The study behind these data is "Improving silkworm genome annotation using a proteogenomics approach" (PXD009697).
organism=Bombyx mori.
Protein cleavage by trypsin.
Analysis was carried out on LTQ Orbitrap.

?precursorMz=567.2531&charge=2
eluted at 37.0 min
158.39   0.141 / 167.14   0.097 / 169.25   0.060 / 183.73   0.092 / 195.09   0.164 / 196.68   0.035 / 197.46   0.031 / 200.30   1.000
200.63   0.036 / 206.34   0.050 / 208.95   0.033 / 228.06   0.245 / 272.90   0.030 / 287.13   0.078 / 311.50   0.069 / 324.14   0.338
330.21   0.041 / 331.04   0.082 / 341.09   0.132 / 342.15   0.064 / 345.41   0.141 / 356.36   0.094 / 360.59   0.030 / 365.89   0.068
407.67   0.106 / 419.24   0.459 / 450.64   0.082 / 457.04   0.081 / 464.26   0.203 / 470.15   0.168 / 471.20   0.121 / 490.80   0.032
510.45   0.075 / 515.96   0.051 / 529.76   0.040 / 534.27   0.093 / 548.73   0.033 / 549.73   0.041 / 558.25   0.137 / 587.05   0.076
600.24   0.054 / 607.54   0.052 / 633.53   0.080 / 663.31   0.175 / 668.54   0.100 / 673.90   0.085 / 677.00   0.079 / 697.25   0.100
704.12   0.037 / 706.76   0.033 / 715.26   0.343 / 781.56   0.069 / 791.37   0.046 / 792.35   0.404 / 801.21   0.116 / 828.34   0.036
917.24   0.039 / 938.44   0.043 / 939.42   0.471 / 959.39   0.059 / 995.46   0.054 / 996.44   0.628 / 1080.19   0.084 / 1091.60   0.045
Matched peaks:
| m/z | ion |
|---|---|
| 419.24 | y3 +LMR |
| 534.27 | y4 +N(deam) |
| 663.31 | y5 +E |
| 792.35 | y6 +E |
| 939.42 | y7 +F |
| 996.44 | y8 +G |
| 195.09 | b2 +HG |
| 342.15 | b3 +F |
| 471.20 | b4 +E |
| 600.24 | b5 +E |
| 715.26 | b6 +N(deam) |
| 828.34 | b7 +L |
| 959.39 | b8 +M |
| 324.14 | b3-H2O |
| 697.25 | b6-H2O |
| 558.25 | precursor-H2O++ |
Candidates:
1) HGFEEN(deam)LMR | 0.99
Chemical formula: C48H72N14O16S
Monoisotopic mass: 1132.4971 Da
Precursor mass error: -4.8 ppm
Species: Bombyx mori
Precursor neutral mass: 1132.492 Da
Order not fixed by the main ion series: none